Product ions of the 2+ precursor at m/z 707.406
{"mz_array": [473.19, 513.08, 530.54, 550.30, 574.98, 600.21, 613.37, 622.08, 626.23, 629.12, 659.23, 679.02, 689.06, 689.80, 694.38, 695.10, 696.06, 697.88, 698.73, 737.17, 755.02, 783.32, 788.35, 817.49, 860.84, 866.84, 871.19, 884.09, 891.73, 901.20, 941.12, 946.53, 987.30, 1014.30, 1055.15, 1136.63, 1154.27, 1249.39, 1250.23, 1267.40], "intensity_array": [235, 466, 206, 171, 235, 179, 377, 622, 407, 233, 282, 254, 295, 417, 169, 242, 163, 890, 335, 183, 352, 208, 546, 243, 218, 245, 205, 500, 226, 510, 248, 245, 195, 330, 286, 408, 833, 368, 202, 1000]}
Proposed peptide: GITQLLEEGNVIK
Estimated probability: 0.99
Chemical formula: C62H108N16O21 | Theoretical neutral mass: 1412.7875 Da | Matched intensity: 54% | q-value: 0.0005 | Organism: Trichococcus patagoniensis | Measured neutral mass: 1412.797 Da
Fragment assignments: 473.19 (y4); 659.23 (y6); 788.35 (y7); 901.20 (y8); 1014.30 (y9); 622.08 (y11++); 513.08 (b5); 626.23 (b6); 755.02 (b7); 884.09 (b8); 941.12 (b9); 1055.15 (b10); 1154.27 (b11); 1267.40 (b12); 737.17 (b7-H2O); 1249.39 (b12-H2O); 1250.23 (b12-H2O isotope)

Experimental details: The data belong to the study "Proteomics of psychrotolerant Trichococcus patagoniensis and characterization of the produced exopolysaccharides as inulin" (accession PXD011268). Organism(s): Trichococcus patagoniensis. Sample details: strain: DSM 18806T; material: cells; treatment: growth at 0 °C; extract: French press lysate, in-gel tryptic digest; fraction: gel slice c. Enzyme used for proteolysis: trypsin. Peptides were fragmented with CID and the spectra were recorded on LTQ Orbitrap. Fragment tolerance: 0.5 m/z.